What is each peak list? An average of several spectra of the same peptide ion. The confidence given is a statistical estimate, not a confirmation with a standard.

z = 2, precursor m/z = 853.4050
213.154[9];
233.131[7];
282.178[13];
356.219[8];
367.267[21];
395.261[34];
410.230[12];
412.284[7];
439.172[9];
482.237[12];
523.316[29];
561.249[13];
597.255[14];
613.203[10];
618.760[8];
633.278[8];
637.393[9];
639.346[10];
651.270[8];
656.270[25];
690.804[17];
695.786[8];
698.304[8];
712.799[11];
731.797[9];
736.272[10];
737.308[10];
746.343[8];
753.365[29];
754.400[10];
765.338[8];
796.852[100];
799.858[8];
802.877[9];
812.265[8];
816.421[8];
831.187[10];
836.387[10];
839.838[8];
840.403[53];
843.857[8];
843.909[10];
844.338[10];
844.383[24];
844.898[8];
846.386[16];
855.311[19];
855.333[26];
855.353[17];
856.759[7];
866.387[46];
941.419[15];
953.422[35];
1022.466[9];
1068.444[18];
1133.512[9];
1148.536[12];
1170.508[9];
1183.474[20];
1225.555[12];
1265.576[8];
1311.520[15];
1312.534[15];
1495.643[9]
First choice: LPALQDDSPATDSYGR
Chance of being right: 0.99
PTMs: none
Theoretical neutral mass: 1704.7955 Da
Backbone bonds with an ion: 11 of 15
Marked peaks:
m/z 282.178: b3
m/z 367.267: a4
m/z 395.261: b4
m/z 410.230: int(PALQ)
m/z 482.237: y4
m/z 523.316: b5
m/z 597.255: y5
m/z 656.270: y12++
m/z 698.304: y6
m/z 712.799: y13++
m/z 753.365: b7
m/z 796.852: y15++
m/z 840.403: b8
m/z 844.383: prec-H2O++
m/z 844.898: prec-H2O++ 13C
m/z 866.387: y8
m/z 953.422: y9
m/z 1068.444: y10
m/z 1183.474: y11
m/z 1311.520: y12
m/z 1312.534: y12 13C
m/z 1495.643: y14

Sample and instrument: In terms of species, the sample is from Zea mays. How were the ions fragmented? By CID.